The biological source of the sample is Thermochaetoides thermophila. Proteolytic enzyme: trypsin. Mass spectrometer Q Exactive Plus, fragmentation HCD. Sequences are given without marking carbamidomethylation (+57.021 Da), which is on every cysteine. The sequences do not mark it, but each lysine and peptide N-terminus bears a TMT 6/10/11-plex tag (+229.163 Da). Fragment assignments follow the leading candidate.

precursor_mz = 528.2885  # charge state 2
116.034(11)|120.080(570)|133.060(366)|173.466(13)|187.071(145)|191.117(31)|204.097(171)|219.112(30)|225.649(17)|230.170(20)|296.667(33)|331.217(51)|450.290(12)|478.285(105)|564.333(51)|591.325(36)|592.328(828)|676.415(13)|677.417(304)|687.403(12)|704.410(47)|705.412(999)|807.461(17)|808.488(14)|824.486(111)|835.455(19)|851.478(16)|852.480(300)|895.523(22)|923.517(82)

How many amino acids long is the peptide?
Peptide length = 7 residues.

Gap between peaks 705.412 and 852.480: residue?
The gap is 147.068, which matches phenylalanine (F), residue mass 147.068.

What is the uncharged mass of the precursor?
In daltons, 1054.562, from (m/z − 1.00728) × 2.

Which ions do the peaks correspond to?
116.034,y1-NH3
120.080,Imm-F
133.060,y1
187.071,y2-NH3
191.117,FA-CO internal
204.097,y2
219.112,FA internal
230.170,intact tag
331.217,b1
450.290,a2
478.285,b2
564.333,a3
592.328,b3
677.417,a4
687.403,b4-H2O
705.412,b4
824.486,a5
835.455,b5-NH3
852.480,b5
895.523,a6
923.517,b6

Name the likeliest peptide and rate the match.
TFNLFAN - confident

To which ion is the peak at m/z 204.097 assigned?
m/z 204.097 is assigned as y2, that is, the last 2 residues (AN), charge 1+.